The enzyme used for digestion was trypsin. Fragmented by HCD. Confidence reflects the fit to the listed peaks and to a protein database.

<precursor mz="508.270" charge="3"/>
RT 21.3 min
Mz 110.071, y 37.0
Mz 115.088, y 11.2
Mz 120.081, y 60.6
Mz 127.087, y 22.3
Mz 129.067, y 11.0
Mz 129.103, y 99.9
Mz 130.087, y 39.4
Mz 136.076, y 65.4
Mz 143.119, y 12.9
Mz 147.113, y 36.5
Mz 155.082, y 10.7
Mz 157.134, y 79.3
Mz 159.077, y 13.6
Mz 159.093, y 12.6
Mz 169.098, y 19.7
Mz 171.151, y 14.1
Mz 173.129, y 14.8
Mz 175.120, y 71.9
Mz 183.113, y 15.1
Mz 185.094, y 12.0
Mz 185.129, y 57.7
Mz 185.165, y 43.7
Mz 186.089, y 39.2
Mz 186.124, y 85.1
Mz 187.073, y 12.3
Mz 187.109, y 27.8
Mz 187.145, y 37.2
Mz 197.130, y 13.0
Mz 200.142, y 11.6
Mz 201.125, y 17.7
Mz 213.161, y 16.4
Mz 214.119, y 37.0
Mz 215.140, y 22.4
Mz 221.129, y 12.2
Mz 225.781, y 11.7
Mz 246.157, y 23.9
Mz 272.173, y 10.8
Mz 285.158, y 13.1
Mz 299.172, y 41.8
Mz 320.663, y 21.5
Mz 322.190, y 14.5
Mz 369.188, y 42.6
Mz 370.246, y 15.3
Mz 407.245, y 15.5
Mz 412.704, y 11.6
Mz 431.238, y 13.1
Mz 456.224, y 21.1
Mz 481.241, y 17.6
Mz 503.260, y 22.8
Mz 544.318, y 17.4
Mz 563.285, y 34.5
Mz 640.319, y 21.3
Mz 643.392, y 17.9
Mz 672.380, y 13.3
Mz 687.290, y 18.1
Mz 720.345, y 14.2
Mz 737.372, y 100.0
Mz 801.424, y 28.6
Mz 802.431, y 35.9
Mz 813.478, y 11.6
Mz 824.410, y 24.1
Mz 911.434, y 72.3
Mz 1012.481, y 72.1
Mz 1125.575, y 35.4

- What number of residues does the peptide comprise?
  14 amino acid residues.

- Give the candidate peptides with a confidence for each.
  * LANVLTSSPHQEAR	99%

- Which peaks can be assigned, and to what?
  * 110.071 = Imm-H
* 157.134 = a2
* 175.120 = y1
* 185.094 = internal SP
* 185.129 = b2
* 185.165 = internal VL-CO
* 186.089 = internal AN
* 186.124 = internal NV-CO
* 187.145 = internal LT-CO
* 197.130 = internal LT-H2O
* 213.161 = internal VL
* 214.119 = internal NV
* 215.140 = internal LT
* 246.157 = y2
* 285.158 = internal ANV
* 299.172 = b3
* 320.663 = y5(2+)
* 369.188 = y6(2+)
* 412.704 = y7(2+)
* 456.224 = y8(2+)
* 503.260 = y4
* 563.285 = y10(2+)
* 640.319 = y5
* 720.345 = y6-NH3
* 737.372 = y6
* 824.410 = y7
* 911.434 = y8
* 1012.481 = y9
* 1125.575 = y10

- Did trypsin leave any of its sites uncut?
  No missed cleavages.

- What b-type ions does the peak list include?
  b2 and b3.